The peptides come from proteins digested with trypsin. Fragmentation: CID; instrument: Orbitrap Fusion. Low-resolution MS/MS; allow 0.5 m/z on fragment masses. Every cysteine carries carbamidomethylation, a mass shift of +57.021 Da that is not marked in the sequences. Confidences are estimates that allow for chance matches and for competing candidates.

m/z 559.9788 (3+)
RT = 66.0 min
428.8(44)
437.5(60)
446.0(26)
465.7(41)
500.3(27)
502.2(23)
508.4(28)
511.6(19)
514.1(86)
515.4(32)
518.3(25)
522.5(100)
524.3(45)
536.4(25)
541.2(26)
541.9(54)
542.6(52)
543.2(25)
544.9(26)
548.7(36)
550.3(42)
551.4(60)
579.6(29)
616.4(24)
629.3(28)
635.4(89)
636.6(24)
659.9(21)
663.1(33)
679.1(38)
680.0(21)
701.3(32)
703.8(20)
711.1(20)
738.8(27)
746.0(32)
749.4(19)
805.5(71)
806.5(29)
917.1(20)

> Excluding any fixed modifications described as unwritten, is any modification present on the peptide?
No modifications to list.

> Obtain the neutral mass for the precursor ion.
1676.915 Da, where the mass equals 3 times (m/z − 1.00728).

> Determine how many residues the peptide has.
It has 14 residues.

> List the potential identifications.
- MRTELNQGLIDFLK: 0.99

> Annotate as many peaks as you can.
437.5: b7++
465.7: b8++
500.3: b4-H2O+
518.3: b4+
522.5: b9++ or y4+
524.3: y9++
635.4: y5+
805.5: y7+
806.5: y7+ iso1

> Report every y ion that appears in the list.
y5, y7 and y9.

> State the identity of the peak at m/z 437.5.
m/z: 437.5 | Ion: b7++ | Description: the first 7 residues (MRTELNQ), charge 2+

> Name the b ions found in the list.
b4, b7 and b8.

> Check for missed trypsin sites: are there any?
1 missed: after R2.